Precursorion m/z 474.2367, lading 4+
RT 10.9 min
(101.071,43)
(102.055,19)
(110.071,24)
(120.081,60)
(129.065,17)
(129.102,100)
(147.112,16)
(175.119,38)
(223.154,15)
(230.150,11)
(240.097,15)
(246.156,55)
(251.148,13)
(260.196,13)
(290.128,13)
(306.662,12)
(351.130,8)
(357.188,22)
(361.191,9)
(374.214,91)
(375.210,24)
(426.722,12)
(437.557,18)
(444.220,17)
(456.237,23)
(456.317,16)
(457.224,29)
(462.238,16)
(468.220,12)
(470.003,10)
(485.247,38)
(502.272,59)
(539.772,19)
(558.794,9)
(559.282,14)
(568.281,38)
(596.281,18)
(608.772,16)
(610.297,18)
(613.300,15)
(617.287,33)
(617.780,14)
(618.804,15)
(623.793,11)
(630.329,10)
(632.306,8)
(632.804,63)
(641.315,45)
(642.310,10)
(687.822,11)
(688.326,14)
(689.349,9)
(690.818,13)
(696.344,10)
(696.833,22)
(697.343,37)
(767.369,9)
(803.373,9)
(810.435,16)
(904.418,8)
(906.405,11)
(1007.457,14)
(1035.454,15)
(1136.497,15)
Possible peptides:
  KTMTFSRPEGEQQQAR | 99%
Modified residues: none; Formula: C78H128N26O27S; Error: +0.7 ppm; Cleavages seen: 12 of 15; Protein match: von Willebrand factor type A (Amuc_1777, B2UMN9); Position in protein: 452-467; Organism: Akkermansia muciniphila; Neutral mass: 1892.918 Da; Order taken from the database: K1-T2, F5-S6, P8-E9
Marked peaks: immonium Q at 101.071, immonium E at 102.055, immonium F at 120.081, y1 at 175.119, b2 at 230.150, y2 at 246.156, y3-NH3 at 357.188, b3 at 361.191, y3 at 374.214, b7^2 at 426.722, b4-H2O at 444.220, b4 at 462.238, y4-NH3 at 485.247, y4 at 502.272, b9^2 at 539.772, b10-H2O^2 at 559.282, b10^2 at 568.281, y5-NH3 at 613.300, b11-H2O^2 at 623.793, y5 at 630.329, b11^2 at 632.804, b12-H2O^2 at 687.822, b12-NH3^2 at 688.326, b6 at 696.344, b12^2 at 696.833, y13^2 at 767.369

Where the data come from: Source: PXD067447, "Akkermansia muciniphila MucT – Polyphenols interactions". Sample: Akkermansia muciniphila ATCC BAA-835. Proteins were cut into peptides with trypsin. For these measurements the instrument was Orbitrap Exploris 480 and fragmentation was done by HCD.